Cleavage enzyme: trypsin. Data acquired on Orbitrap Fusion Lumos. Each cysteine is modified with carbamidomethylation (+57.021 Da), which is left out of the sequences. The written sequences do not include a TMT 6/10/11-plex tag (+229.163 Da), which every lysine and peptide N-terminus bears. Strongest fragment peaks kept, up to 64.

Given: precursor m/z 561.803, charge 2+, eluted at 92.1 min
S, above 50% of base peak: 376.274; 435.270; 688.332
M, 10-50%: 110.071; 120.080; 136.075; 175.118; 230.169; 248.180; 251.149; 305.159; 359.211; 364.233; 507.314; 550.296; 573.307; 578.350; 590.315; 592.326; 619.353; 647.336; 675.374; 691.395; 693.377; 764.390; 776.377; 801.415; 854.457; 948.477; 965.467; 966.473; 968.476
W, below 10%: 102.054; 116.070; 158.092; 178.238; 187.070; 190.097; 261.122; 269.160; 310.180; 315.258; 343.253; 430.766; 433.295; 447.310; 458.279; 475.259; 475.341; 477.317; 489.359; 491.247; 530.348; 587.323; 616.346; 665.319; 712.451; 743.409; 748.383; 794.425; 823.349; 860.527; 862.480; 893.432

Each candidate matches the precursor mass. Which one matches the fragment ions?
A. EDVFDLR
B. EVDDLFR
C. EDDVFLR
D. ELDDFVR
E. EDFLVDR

EVDDLFR, choice B.

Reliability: 99%
Assignments:
b4	688.332
y3	435.270
tag ion	230.169
y1	175.118
b5	801.415
immonium F	120.080
y4	550.296
b3	573.307
y6	764.390
b6	948.477
b1	359.211
y2-NH3	305.159
y1-NH3	158.092
immonium E	102.054
b2	458.279
y5	665.319